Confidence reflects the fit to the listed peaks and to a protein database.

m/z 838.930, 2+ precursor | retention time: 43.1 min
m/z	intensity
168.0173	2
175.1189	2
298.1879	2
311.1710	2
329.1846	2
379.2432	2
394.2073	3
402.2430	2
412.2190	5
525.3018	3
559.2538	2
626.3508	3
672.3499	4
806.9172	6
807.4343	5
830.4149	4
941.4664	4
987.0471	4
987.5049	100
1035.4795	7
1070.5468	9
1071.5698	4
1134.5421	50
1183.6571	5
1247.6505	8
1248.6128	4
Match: GGITTIM[+15.9949]PSASEIVER
Chance of being right: 0.90
Calculated mass: 1675.8451 Da; Organism: Drosophila melanogaster; Neutral mass: 1675.845 Da; Order not fixed by the main ion series: G1-T4, P8-E15
What each peak is: 175.1189 = y1, 311.1710 = b4-H2O, 329.1846 = b4, 412.2190 = b5-H2O, 525.3018 = b6-H2O, 559.2538 = y10-NH3²⁺, 626.3508 = b7-CH4SO, 672.3499 = b7-H2O, 830.4149 = parent-NH3²⁺, 987.5049 = y9, 1070.5468 = y10-CH4SO, 1134.5421 = y10, 1247.6505 = y11

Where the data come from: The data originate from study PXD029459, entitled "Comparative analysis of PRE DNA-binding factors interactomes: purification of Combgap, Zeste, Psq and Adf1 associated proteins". Origin (species): Drosophila melanogaster. Recorded for this sample: strain: S2 cells; material: nuclear extract; extract: immunoprecipitation eluate. The proteins were cleaved with trypsin. Tandem mass spectra were obtained on Orbitrap Fusion Lumos.